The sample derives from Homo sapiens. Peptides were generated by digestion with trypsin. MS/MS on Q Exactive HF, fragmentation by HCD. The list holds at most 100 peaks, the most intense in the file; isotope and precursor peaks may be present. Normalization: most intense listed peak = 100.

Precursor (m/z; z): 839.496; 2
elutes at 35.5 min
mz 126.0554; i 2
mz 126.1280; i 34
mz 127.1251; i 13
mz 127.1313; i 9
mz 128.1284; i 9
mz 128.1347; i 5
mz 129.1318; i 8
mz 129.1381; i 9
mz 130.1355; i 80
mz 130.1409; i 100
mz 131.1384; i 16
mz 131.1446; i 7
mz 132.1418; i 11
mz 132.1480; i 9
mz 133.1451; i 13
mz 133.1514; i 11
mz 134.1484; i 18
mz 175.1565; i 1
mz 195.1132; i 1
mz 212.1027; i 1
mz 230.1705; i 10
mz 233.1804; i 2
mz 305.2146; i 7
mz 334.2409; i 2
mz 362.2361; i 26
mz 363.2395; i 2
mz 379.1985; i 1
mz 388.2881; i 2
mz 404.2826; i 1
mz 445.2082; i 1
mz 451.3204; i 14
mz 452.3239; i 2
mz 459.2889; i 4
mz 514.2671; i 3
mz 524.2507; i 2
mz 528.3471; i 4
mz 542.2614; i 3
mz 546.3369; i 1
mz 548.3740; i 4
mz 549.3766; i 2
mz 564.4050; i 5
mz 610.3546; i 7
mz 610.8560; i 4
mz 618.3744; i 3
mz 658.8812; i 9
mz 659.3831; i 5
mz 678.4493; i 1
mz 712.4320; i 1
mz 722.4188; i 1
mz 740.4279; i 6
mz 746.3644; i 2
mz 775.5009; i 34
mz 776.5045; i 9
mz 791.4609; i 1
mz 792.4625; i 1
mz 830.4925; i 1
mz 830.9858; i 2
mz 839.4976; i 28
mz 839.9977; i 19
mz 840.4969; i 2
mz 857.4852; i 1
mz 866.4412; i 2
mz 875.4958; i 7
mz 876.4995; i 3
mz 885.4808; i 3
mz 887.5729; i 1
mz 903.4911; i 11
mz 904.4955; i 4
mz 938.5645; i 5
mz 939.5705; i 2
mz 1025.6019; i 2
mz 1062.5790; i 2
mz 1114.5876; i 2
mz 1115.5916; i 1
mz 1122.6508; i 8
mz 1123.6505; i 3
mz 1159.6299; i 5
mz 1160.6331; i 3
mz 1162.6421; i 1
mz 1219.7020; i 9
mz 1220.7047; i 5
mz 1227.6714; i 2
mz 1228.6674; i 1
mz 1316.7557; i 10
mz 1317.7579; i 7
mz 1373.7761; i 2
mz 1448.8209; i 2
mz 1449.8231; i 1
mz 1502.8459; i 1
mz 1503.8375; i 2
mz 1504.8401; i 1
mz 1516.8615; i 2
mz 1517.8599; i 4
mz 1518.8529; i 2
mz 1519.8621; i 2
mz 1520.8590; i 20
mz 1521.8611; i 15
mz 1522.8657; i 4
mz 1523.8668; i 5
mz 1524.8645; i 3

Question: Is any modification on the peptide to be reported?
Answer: Yes. To report: a TMTpro tag on the N-terminus and a TMTpro tag on K10.

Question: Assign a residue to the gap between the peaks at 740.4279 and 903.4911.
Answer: The gap comes to 163.0632. The residue that fits is tyrosine (Y), residue mass 163.0633.

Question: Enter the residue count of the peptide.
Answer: Peptide length = 10 residues.

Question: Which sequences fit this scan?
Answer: (+304.21)-GPPPSYPNLK(+304.21) (0.99)

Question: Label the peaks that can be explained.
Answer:
451.3204 → y1
564.4050 → y2
678.4493 → y3
775.5009 → y4
938.5645 → y5
1025.6019 → y6
1122.6508 → y7
1219.7020 → y8
610.3546 → y8++
1316.7557 → y9
658.8812 → y9++
362.2361 → b1
459.2889 → b2
740.4279 → b5
903.4911 → b6
1114.5876 → b8
1227.6714 → b9
722.4188 → b5-H2O
885.4808 → b6-H2O
334.2409 → a1
528.3471 → a3
712.4320 → a5
875.4958 → a6
830.4925 → precursor-H2O++
830.9858 → precursor-NH3++
839.4976 → precursor++
195.1132 → int. PP
212.1027 → int. PN
379.1985 → int. PPPS
445.2082 → int. PPSY
542.2614 → int. PPPSY
305.2146 → whole tag
126.1280 → reporter
127.1251 → reporter
127.1313 → reporter
128.1284 → reporter
128.1347 → reporter
129.1318 → reporter
129.1381 → reporter
130.1355 → reporter
130.1409 → reporter
131.1384 → reporter
131.1446 → reporter
132.1418 → reporter
132.1480 → reporter
133.1451 → reporter
133.1514 → reporter
134.1484 → reporter
363.2395 → b1 isotope
452.3239 → y1 isotope
610.8560 → y8++ isotope
659.3831 → y9++ isotope
776.5045 → y4 isotope
839.9977 → precursor++ isotope
840.4969 → precursor++ 2nd isotope
876.4995 → a6 isotope
904.4955 → b6 isotope
939.5705 → y5 isotope
1115.5916 → b8 isotope
1123.6505 → y7 isotope
1220.7047 → y8 isotope
1228.6674 → b9 isotope
1317.7579 → y9 isotope

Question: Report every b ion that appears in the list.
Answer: b1, b2, b5, b6, b8 and b9.